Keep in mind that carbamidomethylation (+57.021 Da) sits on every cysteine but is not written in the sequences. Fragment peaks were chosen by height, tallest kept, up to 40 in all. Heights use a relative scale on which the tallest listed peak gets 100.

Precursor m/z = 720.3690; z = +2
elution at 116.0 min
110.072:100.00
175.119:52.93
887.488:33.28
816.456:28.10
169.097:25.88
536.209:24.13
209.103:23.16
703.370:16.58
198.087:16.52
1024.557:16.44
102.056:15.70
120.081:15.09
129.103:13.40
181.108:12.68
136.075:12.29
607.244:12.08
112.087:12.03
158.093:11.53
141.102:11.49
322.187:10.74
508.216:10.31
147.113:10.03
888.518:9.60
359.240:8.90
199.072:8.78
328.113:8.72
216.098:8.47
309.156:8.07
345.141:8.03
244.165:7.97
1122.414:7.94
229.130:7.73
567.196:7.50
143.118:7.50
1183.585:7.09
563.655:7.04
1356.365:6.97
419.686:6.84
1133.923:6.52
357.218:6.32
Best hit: QSEAHALSQELAR [confident]
PTMs: none | Chemical formula: C59H98N20O22 | Mass error: +4.9 ppm | Share of listed intensity explained: 70% | Bonds covered: 8 of 12 | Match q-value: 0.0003 | Species: Chlamydomonas reinhardtii
Peak annotations: 175.119 = y_1+, 359.240 = y_3+, 703.370 = y_6+, 816.456 = y_7+, 887.488 = y_8+, 1024.557 = y_9+, 216.098 = b_2+, 345.141 = b_3+, 158.093 = y_1-NH3+, 229.130 = y_2-NH3+, 198.087 = b_2-H2O+, 199.072 = b_2-NH3+, 328.113 = b_3-NH3+, 536.209 = b_5-NH3+, 607.244 = b_6-NH3+, 181.108 = int AH-CO, 209.103 = int AH, 322.187 = int HAL, 102.056 = Imm-E, 110.072 = Imm-H, 112.087 = Imm-R-NH3

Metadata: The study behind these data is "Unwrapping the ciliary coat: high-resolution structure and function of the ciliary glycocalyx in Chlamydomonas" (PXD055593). Sample from Chlamydomonas reinhardtii. Experimental condition: strain: M32; genotype: wild type; material: isolated cilia. The protease here was trypsin. Data were collected with HCD fragmentation on Q Exactive HF.